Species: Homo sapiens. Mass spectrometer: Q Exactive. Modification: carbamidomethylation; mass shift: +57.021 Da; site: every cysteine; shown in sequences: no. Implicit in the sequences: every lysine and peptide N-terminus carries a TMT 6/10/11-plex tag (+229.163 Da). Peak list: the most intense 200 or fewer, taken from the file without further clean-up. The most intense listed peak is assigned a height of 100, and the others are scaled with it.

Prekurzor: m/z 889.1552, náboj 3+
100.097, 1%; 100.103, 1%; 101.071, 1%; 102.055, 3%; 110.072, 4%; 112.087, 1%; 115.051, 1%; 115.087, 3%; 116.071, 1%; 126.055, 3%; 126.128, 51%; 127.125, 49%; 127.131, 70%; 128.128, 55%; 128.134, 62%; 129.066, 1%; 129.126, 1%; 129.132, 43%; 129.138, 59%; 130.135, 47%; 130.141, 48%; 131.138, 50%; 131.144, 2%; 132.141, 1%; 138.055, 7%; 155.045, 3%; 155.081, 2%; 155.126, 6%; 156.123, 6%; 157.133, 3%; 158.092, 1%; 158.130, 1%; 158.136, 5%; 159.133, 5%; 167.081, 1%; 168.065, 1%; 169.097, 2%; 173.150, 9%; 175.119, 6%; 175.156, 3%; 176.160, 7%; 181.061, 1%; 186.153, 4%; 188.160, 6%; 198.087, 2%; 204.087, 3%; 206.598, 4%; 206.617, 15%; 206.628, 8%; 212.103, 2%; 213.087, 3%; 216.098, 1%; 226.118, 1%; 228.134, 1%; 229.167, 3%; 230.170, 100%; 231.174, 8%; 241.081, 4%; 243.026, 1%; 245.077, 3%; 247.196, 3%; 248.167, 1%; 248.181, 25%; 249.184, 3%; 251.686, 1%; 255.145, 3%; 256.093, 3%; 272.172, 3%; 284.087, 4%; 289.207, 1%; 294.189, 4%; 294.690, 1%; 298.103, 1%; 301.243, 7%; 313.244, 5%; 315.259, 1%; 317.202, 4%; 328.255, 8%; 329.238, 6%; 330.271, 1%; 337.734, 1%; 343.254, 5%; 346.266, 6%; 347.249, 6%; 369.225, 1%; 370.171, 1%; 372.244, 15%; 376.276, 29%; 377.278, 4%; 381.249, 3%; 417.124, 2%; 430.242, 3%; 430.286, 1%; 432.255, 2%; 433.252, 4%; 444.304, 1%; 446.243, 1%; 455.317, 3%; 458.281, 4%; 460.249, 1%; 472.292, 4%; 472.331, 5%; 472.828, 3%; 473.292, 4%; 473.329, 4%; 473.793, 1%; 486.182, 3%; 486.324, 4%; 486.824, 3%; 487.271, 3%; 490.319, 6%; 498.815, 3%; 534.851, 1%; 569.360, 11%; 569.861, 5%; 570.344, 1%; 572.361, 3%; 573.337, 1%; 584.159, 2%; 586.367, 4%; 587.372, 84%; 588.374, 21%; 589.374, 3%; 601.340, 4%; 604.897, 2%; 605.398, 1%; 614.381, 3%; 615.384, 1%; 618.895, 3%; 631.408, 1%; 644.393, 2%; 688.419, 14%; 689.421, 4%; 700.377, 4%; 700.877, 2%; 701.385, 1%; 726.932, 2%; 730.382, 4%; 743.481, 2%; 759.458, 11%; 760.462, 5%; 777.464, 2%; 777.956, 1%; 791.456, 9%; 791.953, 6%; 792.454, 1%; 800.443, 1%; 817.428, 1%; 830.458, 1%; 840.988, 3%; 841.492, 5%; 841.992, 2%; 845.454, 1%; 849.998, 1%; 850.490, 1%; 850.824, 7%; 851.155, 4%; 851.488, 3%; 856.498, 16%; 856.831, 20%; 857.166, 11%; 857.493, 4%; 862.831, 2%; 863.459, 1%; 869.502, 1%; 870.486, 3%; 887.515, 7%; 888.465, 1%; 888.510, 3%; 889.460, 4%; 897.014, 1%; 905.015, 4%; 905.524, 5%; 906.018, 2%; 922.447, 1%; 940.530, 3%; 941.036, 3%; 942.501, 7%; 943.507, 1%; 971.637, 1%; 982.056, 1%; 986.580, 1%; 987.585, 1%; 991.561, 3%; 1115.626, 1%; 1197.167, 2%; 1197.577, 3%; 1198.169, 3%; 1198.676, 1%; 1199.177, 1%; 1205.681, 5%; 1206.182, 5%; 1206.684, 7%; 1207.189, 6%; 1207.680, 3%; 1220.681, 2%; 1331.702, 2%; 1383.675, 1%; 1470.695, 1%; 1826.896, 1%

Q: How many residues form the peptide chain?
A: Residues: 17.

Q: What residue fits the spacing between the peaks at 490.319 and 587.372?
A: Peak-to-peak difference 97.053; matches proline (P), residue mass 97.053.

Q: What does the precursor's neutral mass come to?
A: 2664.444 Da [(m/z − 1.00728) × 3].

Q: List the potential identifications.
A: VERKPS[Phospho]VSEEVQATPNK
How sure: 0.95
Alternatives: -

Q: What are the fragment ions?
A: 376.276 = y(1), 490.319 = y(2), 587.372 = y(3), 294.189 = y(3)^2, 688.419 = y(4), 759.458 = y(5), 887.515 = y(6), 986.580 = y(7), 1115.626 = y(8), 1331.702 = y(10), 329.238 = b(1), 458.281 = b(2), 614.381 = b(3), 971.637 = b(4), 486.324 = b(4)^2, 534.851 = b(5)^2, 570.344 = y(3)-NH3, 869.502 = y(6)-H2O, 870.486 = y(6)-NH3, 569.360 = b(6)-H3PO4^2, 618.895 = b(7)-H3PO4^2, 726.932 = b(9)-H3PO4^2, 791.456 = b(10)-H3PO4^2, 840.988 = b(11)-H3PO4^2, 905.015 = b(12)-H3PO4^2, 940.530 = b(13)-H3PO4^2, 301.243 = a(1), 430.286 = a(2), 856.498 = precursor-H3PO4^3, 101.071 = imm Q, 102.055 = imm E, 112.087 = imm R-NH3, 230.170 = intact tag, 126.128 = reporter ion, 127.125 = reporter ion, 127.131 = reporter ion, 128.128 = reporter ion, 128.134 = reporter ion, 129.126 = reporter ion, 129.132 = reporter ion, 129.138 = reporter ion, 130.135 = reporter ion, 130.141 = reporter ion, 131.138 = reporter ion, 131.144 = reporter ion, 132.141 = reporter ion+i, 231.174 = intact tag+i, 294.690 = y(3)^2+i, 377.278 = y(1)+i, 486.824 = b(4)^2+i, 569.861 = b(6)-H3PO4^2+i, 588.374 = y(3)+i, 589.374 = y(3)+2i, 615.384 = b(3)+i, 689.421 = y(4)+i, 760.462 = y(5)+i, 791.953 = b(10)-H3PO4^2+i, 792.454 = b(10)-H3PO4^2+2i, 841.492 = b(11)-H3PO4^2+i, 841.992 = b(11)-H3PO4^2+2i, 856.831 = precursor-H3PO4^3+i, 857.166 = precursor-H3PO4^3+2i, 857.493 = precursor-H3PO4^3+3i, 888.510 = y(6)+i, 905.524 = b(12)-H3PO4^2+i, 906.018 = b(12)-H3PO4^2+2i, 941.036 = b(13)-H3PO4^2+i, 987.585 = y(7)+i

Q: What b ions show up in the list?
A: b1, b2, b3, b4 and b5.

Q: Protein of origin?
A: G patch domain-containing protein 8 (GPATCH8, Q9UKJ3), residues 1102 to 1118.